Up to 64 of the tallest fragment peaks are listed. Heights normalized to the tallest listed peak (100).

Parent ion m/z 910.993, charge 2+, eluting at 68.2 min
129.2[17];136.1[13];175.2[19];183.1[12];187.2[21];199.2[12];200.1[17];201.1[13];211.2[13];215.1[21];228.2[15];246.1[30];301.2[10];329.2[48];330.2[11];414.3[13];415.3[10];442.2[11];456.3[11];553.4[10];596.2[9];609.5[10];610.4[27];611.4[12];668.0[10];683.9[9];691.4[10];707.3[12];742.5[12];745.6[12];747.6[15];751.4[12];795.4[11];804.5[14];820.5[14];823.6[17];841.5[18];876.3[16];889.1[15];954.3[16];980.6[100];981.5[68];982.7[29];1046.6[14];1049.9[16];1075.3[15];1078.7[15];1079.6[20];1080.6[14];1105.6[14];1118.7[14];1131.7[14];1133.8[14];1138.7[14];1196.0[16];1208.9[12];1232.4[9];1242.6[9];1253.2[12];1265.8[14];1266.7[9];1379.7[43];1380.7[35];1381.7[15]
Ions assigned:
129.2	y1-H2O
187.2	a2
215.1	b2
228.2	y2-H2O
246.1	y2
301.2	a3
329.2	b3
414.3	a4
442.2	b4
456.3	y4
553.4	y5
610.4	y6
611.4	y6 isotope
742.5	b7
841.5	b8
980.6	y10
981.5	y10 isotope
1079.6	y11
1080.6	y11 isotope
1379.7	y14
1380.7	y14 isotope
Best hit: TLNINGQ(deam)VPTGDGPPLVK (confidence 60%); alternatively TLNIN(deam)GQVPTGDGPPLVK (confidence 40%)
Localization is not certain.
Source protein: Protein 4.1 (Epb41, P48193)
Taxon: Mus musculus
Neutral mass: 1819.971 Da

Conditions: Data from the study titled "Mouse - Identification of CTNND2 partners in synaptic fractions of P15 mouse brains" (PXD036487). Sample: Mus musculus. Sample details: strain: Swiss; material: brain synaptic membrane fraction; time: postnatal day 15. Digestion was done with trypsin. Recorded with HCD fragmentation (instrument: Orbitrap Fusion). Fragment masses are of low resolution, good to about 0.5 m/z.